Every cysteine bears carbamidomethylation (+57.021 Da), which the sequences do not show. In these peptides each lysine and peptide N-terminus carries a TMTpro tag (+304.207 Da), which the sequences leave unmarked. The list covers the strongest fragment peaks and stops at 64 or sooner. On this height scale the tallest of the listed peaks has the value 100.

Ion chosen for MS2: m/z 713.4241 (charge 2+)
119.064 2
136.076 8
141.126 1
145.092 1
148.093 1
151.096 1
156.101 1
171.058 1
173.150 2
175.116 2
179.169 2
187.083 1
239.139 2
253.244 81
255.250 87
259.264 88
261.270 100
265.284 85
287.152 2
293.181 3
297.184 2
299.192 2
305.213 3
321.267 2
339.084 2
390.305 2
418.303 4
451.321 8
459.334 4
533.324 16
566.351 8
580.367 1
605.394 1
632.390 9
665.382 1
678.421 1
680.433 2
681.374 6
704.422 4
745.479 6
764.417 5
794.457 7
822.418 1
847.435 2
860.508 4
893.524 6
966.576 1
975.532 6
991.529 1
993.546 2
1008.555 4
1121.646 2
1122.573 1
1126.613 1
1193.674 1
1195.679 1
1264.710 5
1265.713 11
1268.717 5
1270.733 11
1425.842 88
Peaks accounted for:
1425.842 → parent
533.324 → b2
632.390 → b3
451.321 → y1
566.351 → y2
794.457 → y4
681.374 → y3
745.479 → b4
893.524 → y5
975.532 → b6
860.508 → b5
1008.555 → y6
704.422 → parent-H2O++
418.303 → b1
305.213 → cleaved tag
390.305 → a1
991.529 → y6-NH3
Match: LDVIDDK, 0.85
Modifications: only the fixed ones
Calculated monoisotopic mass: 1424.8372 Da
Explained intensity: 25%
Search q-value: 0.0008
Protein: Cation-independent mannose-6-phosphate receptor (Igf2r, A0A8C2MX50)
Measured neutral mass: 1424.834 Da
Residues the ladder does not order: none

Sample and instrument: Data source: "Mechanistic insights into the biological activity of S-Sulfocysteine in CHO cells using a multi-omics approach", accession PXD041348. Organism(s): Cricetulus griseus. Recorded for this sample: run type: fraction series; strain: CHO-K1 GS; material: cells; extract: tryptic peptides, high pH reversed-phase fraction; fraction: fraction 2. Proteins were proteolysed with trypsin. The spectra were recorded on timsTOF Pro.